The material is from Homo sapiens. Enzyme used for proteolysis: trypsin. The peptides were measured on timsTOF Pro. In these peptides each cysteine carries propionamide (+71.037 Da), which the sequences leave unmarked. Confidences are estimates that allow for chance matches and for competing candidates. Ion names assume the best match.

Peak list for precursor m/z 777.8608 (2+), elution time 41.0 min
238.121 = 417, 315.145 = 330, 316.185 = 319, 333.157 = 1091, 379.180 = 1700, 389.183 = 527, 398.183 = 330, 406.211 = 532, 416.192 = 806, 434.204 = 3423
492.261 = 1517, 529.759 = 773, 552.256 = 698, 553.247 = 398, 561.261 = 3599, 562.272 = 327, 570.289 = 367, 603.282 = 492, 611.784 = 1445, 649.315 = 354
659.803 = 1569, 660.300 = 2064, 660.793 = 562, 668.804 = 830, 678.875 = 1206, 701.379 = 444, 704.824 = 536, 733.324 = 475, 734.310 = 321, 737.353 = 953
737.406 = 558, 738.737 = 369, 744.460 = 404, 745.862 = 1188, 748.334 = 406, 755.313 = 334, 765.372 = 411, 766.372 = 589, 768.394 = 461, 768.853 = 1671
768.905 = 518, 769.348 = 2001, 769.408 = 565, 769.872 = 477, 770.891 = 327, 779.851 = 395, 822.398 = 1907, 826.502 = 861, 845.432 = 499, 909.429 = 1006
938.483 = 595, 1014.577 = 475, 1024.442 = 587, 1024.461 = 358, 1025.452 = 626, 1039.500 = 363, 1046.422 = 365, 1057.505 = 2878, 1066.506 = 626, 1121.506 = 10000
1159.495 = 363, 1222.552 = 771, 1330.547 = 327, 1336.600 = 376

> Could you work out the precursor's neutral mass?
Applying (m/z − 1.00728) × 2 yields 1553.707 Da.

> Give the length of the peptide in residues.
A total of 14 residues.

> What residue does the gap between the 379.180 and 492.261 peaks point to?
Between the peaks lies a gap of 113.081, matching leucine or isoleucine (L/I), for which the residue mass is 113.084.

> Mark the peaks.
315.145 b3-H2O; 333.157 b3; 379.180 y3; 406.211 a4; 416.192 b4-H2O; 434.204 b4; 492.261 y4; 552.256 y10-H2O^2+; 561.261 y10^2+; 611.784 y11^2+; 659.803 y12-H2O^2+; 660.300 y12-NH3^2+; 668.804 y12^2+; 701.379 y6-CH4SO; 733.324 b7; 745.862 precursor-CH4SO^2+; 765.372 y6; 768.853 precursor-H2O^2+; 769.348 precursor-NH3^2+; 822.398 y7; 845.432 y8-CH4SO; 909.429 y8; 1024.461 y9; 1046.422 b10-NH3; 1057.505 y10-CH4SO; 1121.506 y10; 1159.495 b11-NH3; 1222.552 y11; 1336.600 y12

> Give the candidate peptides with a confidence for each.
FANTPDSGCVLGM[Oxidation]R - 99%

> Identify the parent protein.
ATP-dependent 6-phosphofructokinase, muscle type (PFKM, P08237), residues 701 to 714.

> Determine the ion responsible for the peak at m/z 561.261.
m/z 561.261 is identified as y10^2+, representing the last 10 residues (PDSGCVLGMR), charge 2+.

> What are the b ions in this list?
b3, b4 and b7.

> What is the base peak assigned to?
Ion y10 is the peak at m/z 1121.506: the last 10 residues (PDSGCVLGMR), charge 1+.